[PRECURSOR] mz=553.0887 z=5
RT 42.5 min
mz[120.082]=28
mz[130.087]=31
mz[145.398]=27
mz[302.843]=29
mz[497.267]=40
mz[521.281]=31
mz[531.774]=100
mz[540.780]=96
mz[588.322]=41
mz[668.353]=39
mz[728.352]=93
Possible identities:
1. HDRTGAELLSLISDDENKVFGAAFR 60%
Labelled peaks: y5+ at 521.281, y6+ at 668.353, y13++ at 728.352, b9++ at 497.267, b10++ at 540.780, b10-H2O++ at 531.774, b11-H2O++ at 588.322, imm. F at 120.082

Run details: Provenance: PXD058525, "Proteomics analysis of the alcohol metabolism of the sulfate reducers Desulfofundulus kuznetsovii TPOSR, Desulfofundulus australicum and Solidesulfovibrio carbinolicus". Conditions of this sample: material: cells; genotype: wild type; treatment: electron donor: ethanol; dose: 20 mM; medium: sulfate basal medium with cobalt and vitamin B12; time: mid-exponential phase. Enzymatic digestion was performed using trypsin. Recorded with HCD fragmentation (instrument: Orbitrap Exploris 480).